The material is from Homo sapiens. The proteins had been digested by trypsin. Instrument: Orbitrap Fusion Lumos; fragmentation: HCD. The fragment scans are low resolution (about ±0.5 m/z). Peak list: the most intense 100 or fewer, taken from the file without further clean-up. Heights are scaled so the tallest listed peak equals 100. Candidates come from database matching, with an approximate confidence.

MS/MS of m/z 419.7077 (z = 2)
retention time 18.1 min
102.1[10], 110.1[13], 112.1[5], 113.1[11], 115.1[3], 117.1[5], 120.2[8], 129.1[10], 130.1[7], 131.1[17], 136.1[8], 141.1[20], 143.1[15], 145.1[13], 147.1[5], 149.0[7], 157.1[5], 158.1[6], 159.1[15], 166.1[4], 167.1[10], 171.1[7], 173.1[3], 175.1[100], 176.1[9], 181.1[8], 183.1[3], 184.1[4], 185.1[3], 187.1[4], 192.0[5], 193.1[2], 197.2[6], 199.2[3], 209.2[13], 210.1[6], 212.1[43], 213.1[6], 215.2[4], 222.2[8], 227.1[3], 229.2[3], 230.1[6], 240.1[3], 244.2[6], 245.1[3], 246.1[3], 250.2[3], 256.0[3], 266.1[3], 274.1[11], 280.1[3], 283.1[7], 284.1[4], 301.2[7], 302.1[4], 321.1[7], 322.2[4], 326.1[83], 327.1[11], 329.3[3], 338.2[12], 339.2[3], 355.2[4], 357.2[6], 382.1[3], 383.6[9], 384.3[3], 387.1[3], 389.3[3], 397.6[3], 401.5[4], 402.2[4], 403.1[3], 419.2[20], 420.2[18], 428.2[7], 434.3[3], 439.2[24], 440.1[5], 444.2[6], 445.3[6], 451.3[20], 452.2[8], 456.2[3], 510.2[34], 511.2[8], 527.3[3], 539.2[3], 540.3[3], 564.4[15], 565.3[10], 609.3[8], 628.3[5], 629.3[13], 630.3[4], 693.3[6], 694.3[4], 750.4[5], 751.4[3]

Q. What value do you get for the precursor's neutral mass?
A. The expression (m/z − 1.00728) × 2 evaluates to 837.401 Da.

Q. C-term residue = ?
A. R = arginine.

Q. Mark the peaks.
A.
131.1  a2+
141.1  b2-H2O+
157.1  y1-H2O+
158.1  y1-NH3+
159.1  b2+
175.1  y1+
212.1  b3-H2O+
230.1  b3+
326.1  y2+
439.2  y3+
440.1  y3+ iso1
510.2  y4+
511.2  y4+ iso1
609.3  y5+

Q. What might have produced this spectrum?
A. GTAVAIC[Trioxidation]R
Reliability: 90%

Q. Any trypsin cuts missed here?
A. No missed cleavages.

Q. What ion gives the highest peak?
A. m/z 175.1 corresponds to y1+, i.e. the last residue (R), charge 1+.